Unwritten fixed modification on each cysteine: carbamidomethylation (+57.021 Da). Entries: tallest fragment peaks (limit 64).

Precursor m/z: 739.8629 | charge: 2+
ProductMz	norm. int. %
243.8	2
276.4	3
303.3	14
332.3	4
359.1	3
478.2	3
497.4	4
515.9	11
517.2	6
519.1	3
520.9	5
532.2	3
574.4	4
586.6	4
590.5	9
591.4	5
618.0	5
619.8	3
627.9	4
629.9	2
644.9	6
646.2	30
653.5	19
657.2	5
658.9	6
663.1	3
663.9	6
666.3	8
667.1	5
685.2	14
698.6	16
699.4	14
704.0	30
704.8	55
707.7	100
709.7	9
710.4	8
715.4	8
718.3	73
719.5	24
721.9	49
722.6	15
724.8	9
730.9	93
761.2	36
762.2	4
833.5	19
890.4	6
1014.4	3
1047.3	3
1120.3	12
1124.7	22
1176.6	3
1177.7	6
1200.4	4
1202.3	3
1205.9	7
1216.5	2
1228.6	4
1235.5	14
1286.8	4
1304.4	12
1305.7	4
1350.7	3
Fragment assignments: 303.3 is y2; 590.5 is y5; 718.3 is y6; 833.5 is y7; 1120.3 is y10; 1235.5 is y11; 359.1 is b3; 517.2 is b5; 646.2 is b6; 761.2 is b7; 1047.3 is b10; 1176.6 is b11; 1304.4 is b12; 730.9 is p-H2O++; 719.5 is y6 iso1; 762.2 is b7 iso1
Call: SRDASEDKSAEKR
Assignment confidence: highly likely, 90%
Other contenders: none
Chemical formula: C57H99N21O25 | Precursor error: -0.6 ppm | Intensity explained: 41% | Neutral mass: 1477.711 Da | Order taken from the database: S1-R2, A4-S5, S9-A10

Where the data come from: Taxon: Homo sapiens. Sample conditions: material: cultured cells; health: colorectal cancer; mixed cell lines: SW480 (non-metastatic) and SW620 (metastatic). Enzyme: trypsin. Instrument used: LTQ Orbitrap Velos. Expect fragment mass errors of up to 0.5 m/z.